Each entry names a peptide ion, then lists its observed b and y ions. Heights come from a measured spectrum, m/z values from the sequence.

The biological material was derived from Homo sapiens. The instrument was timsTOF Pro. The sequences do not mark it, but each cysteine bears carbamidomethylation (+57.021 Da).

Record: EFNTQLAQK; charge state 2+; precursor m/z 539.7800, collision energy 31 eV
459.2926	96	y4
587.3511	66	y5
620.2675	61	b5
688.3988	62	y6
802.4418	73	y7
804.3887	100	b7

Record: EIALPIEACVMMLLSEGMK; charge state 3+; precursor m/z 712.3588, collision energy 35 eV
314.1711	70	b3
335.1747	72	y3
427.2551	57	b4
551.2494	53	y5
664.3334	100	y6
766.4345	59	b7
777.4175	49	y7
837.4716	43	b8
854.9106	51	y15^2
908.4580	61	y8
1039.4984	56	y9
1096.5707	80	b10
1138.5669	62	y10
1369.6346	49	y12

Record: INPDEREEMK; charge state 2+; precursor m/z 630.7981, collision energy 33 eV
228.1343	57	b2
278.1533	12	y2
440.2140	62	b4
692.3396	52	y5
821.3822	44	y6
854.4003	29	b7
936.4091	51	y7
983.4429	58	b8
1033.4619	70	y8
1147.5048	100	y9

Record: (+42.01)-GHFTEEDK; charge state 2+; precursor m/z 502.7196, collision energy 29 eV
384.1666	27	b3
485.2143	48	b4
520.2249	37	y4
614.2569	97	b5
621.2726	70	y5
743.2995	82	b6
768.3410	100	y6
858.3264	32	b7